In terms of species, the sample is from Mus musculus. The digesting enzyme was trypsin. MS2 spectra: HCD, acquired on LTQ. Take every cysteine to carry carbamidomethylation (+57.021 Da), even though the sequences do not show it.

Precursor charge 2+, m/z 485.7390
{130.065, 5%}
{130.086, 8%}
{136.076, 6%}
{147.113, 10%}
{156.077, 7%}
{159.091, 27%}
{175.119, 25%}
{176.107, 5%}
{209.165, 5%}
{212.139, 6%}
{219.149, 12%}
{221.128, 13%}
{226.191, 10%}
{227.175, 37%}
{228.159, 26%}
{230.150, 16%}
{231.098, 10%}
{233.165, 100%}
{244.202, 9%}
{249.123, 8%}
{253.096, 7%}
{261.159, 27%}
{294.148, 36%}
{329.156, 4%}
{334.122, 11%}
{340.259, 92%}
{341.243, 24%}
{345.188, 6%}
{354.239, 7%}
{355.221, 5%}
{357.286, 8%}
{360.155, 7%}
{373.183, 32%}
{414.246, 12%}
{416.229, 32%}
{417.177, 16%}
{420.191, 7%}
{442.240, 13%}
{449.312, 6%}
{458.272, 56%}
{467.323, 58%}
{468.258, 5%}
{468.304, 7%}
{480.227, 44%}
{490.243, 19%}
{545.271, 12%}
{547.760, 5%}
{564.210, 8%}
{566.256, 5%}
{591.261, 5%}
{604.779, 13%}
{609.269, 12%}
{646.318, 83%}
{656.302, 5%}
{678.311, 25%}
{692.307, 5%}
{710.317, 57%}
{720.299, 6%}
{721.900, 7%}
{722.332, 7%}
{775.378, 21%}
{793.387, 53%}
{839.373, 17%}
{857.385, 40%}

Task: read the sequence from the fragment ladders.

Precursor neutral mass is 969.463 Da (m/z 485.7390, charge state 2+).

Here is the y series, read from the C-terminus and starting from water plus a proton (19.018):
y1 147.113: +128.095 = K
y2 294.148: +147.035 = M(+15.99)
y3 480.227: +186.079 = W
y4 609.269: +129.042 = E
y5 710.317: +101.048 = T
y6 857.385: +147.068 = F
Mass difference, last y ion to MH+: 113.09 = L/I

The match is IFTEWM(ox)K (calculated mass 969.463 Da). Telling L from I takes more than these masses.

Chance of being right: 0.99
Matched peaks: 130.086 y1-NH3, 147.113 y1, 159.091 imm W, 230.150 y2-CH4SO, 233.165 a2, 261.159 b2, 294.148 y2, 416.229 y3-CH4SO, 417.177 TEW internal, 420.191 y6-H2O^2, 480.227 y3, 545.271 y4-CH4SO, 564.210 TEWM(ox) internal, 591.261 y4-H2O, 609.269 y4, 646.318 y5-CH4SO, 692.307 y5-H2O, 710.317 y5, 793.387 y6-CH4SO, 839.373 y6-H2O, 857.385 y6